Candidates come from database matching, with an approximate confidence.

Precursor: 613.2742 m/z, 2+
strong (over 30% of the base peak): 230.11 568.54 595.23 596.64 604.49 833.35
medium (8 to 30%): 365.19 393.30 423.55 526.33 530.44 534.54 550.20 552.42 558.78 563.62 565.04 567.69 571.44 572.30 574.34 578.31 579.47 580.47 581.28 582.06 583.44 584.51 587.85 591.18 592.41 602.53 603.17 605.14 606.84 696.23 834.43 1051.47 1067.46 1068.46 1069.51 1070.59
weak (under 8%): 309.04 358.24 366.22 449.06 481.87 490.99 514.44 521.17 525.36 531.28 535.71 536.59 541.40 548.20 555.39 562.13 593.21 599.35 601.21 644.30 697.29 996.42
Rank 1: [TMT6plex]-YHSC[Carbamidomethyl]C[Carbamidomethyl]NR
ID confidence: very likely, 90%
Other possibilities: -
PTMs: a TMT 6/10/11-plex tag on the N-terminus, carbamidomethylation on C4 and carbamidomethylation on C5 | Molecular formula: C46[13C]4H77N16[15N]O15S2 | Theoretical neutral mass: 1224.5331 Da | Precursor mass error: +0.6 ppm | Backbone bonds with an ion: 4 of 6 | Protein: Nucleolar complex protein 4 homolog (NOC4L, Q9BVI4) | Taxon: Homo sapiens | Measured neutral mass: 1224.534 Da
Marked peaks: prec-H2O²⁺ = 604.49 | y(6) = 833.35 | b(1) = 393.30 | y(5) = 696.23 | y(6) M+1 = 834.43 | b(2) = 530.44 | b(6) = 1051.47 | a(1) = 365.19 | y(3) = 449.06 | y(5) M+1 = 697.29 | b(3)-H2O = 599.35

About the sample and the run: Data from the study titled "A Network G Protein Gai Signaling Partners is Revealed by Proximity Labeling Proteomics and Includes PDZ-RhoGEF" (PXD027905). The sample derives from Homo sapiens. Cleaved with trypsin. Run on Orbitrap Fusion, fragmented with CID. Fragment m/z values are accurate only to about 0.5.